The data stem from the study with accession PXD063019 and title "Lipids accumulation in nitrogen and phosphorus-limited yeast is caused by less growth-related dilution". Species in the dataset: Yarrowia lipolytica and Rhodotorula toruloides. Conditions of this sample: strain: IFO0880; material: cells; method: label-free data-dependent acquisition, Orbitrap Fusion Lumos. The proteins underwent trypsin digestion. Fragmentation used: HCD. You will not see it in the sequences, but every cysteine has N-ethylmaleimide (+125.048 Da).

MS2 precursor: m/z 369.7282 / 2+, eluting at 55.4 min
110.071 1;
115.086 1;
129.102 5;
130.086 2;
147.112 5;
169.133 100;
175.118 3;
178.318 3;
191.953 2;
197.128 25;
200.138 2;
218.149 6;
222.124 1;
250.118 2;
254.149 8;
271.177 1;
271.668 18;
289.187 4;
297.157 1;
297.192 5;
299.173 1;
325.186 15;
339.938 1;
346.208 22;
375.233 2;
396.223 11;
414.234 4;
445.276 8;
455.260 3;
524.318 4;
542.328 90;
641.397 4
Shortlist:
1) PVPVGAAK	99%
Modified residues: none
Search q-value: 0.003
Measured neutral mass: 737.442 Da
Residues the ladder does not order: none
Peak labels: y1-H2O at 129.102, y1-NH3 at 130.086, y1 at 147.112, a2 at 169.133, b2 at 197.128, y2-H2O at 200.138, y2 at 218.149, internal-PVG at 254.149, y3-H2O at 271.177, y6^2+ at 271.668, y3 at 289.187, internal-VGAA at 299.173, internal-PVGA at 325.186, y4 at 346.208, internal-PVGAA at 396.223, y5 at 445.276, y6 at 542.328, y7 at 641.397